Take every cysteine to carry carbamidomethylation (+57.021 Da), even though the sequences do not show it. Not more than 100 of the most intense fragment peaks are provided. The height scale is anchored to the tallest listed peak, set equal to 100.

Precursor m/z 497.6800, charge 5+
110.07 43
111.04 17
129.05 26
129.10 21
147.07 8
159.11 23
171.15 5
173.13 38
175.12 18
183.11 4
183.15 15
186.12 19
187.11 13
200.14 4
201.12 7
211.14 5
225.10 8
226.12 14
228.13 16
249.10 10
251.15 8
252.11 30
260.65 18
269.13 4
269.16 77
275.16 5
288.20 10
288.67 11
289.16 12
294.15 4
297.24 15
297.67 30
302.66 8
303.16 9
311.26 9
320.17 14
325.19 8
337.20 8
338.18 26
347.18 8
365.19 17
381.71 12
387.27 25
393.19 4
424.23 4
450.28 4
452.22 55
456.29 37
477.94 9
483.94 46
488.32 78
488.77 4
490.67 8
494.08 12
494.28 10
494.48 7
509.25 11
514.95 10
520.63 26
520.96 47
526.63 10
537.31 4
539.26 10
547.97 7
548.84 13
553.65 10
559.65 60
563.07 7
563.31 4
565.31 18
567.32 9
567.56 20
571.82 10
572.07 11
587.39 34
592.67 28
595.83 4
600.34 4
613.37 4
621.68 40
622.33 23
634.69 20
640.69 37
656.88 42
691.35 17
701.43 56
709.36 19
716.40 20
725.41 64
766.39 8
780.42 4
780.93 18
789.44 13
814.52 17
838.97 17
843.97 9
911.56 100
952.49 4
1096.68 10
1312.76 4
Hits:
1. SLHNIGSVVQHSEGKPLNVTVIR | 99%
Modified residues: none | Molecular formula: C108H182N34O33 | Calculated mass: 2483.3609 Da | Precursor mass error: +1.1 ppm | Share of listed intensity explained: 69% | Protein match: 26S proteasome non-ATPase regulatory subunit 9 (PSMD9, O00233) | Residues: 172-194 | Protein's organism: Homo sapiens | Measured neutral mass: 2483.364 Da
Fragment matches:
* 911.56 = y8
* 488.32 = y4
* 725.41 = y13 2+
* 559.65 = y15 3+
* 701.43 = y6
* 452.22 = b4
* 483.94 = y13 3+
* 110.07 = imm H
* 656.88 = y12 2+
* 621.68 = y17 3+
* 173.13 = a2
* 456.29 = y8 2+
* 640.69 = y18 3+
* 587.39 = y5
* 252.11 = internal HN
* 592.67 = y16 3+
* 338.18 = b3
* 387.27 = y3
* 622.33 = b6
* 159.11 = internal SV-CO
* 716.40 = y20 3+
* 186.12 = internal GK
* 709.36 = b7
* 565.31 = b5
* 175.12 = y1
* 780.93 = y14-NH3 2+
* 365.19 = internal LHN
* 691.35 = b7-H2O
* 814.52 = y7
* 838.97 = y15 2+
* 228.13 = internal NI
* 183.15 = internal PL-CO
* 320.17 = b3-H2O
* 548.84 = y10 2+
* 187.11 = internal SV
* 789.44 = y14 2+
* 494.08 = precursor-H2O 5+
* 494.28 = precursor-NH3 5+
* 1096.68 = y10
* 288.20 = y2
* 526.63 = y14 3+
* 303.16 = b6-NH3 2+
* 225.10 = internal HS
* 325.19 = internal PLN
* 302.66 = b6-H2O 2+
* 251.15 = internal LH
* 494.48 = precursor-NH3 5+ isotope
* 201.12 = b2
* 211.14 = internal PL
* 1312.76 = y12
* 613.37 = y11 2+
* 200.14 = internal NI-CO
* 424.23 = a4
* 183.11 = b2-H2O
* 537.31 = a5

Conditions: Source species: Homo sapiens. Spectra were acquired by HCD fragmentation.